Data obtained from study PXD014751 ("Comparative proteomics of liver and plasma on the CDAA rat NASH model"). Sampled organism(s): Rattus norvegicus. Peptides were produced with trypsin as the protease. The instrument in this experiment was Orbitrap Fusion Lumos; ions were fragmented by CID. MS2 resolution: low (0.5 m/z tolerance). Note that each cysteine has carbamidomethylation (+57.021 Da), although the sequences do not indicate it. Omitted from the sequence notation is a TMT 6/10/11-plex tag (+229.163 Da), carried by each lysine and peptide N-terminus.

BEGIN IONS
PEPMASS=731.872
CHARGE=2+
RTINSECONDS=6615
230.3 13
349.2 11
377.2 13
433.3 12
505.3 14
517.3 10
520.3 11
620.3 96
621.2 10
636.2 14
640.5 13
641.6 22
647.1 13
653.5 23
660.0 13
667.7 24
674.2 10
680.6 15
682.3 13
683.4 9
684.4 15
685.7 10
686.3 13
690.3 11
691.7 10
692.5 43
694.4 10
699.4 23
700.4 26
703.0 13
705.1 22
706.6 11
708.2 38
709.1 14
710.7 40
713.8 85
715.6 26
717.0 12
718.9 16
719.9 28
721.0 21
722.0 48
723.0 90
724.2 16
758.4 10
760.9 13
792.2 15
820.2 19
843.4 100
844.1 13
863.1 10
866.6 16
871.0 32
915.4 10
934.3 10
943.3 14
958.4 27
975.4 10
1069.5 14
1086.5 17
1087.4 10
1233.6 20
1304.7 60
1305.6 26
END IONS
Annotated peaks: 433.3 -> y2 | 520.3 -> y3 | 843.4 -> y5 | 958.4 -> y6 | 1086.5 -> y7 | 377.2 -> b1 | 505.3 -> b2 | 620.3 -> b3 | 943.3 -> b5 | 349.2 -> a1 | 1069.5 -> b7-18 or y7-17 | 723.0 -> precursor-18^2 | 621.2 -> b3 13C
Best hit: FQDCYSGK
Certainty: 99%
Also possible: -
Formula: C59[13C]8H101N13[15N]2O19S
Calculated monoisotopic mass: 1461.7328 Da
Explained intensity: 30%
Bond coverage: 5 of 7
Protein: Enoyl-CoA hydratase, mitochondrial (Echs1, P14604)
Neutral mass: 1461.729 Da
Peptide ends: one end was not made by the enzyme
Stretches of unproven order: C4-Y5, G7-K8